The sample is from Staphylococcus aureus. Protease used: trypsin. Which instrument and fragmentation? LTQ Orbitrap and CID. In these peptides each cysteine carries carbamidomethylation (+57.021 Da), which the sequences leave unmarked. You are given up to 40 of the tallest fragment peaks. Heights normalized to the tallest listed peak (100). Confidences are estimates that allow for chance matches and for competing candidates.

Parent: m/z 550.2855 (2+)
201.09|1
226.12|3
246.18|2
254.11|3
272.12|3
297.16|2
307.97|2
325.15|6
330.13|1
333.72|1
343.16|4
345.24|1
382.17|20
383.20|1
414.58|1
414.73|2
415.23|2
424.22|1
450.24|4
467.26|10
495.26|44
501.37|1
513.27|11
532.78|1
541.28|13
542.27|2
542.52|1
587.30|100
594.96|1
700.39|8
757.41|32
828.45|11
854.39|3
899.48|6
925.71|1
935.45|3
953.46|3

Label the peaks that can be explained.
246.18 y(2) +VK; 587.30 y(5) +PED; 700.39 y(6) +L; 757.41 y(7) +G; 828.45 y(8) +A; 414.73 y(8)++; 899.48 y(9) +A; 450.24 y(9)++; 201.09 b(2) +EA; 272.12 b(3) +A; 343.16 b(4) +A; 513.27 b(6) +GL; 854.39 b(9) +PED; 953.46 b(10) +V; 254.11 b(3)-H2O; 325.15 b(4)-H2O; 382.17 b(5)-H2O; 495.26 b(6)-H2O; 935.45 b(10)-H2O; 541.28 precursor-H2O++

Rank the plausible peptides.
EAAAGLPEDVK
Probability correct: 0.99
Other candidates: none

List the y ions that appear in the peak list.
y2, y5, y6, y7, y8 and y9.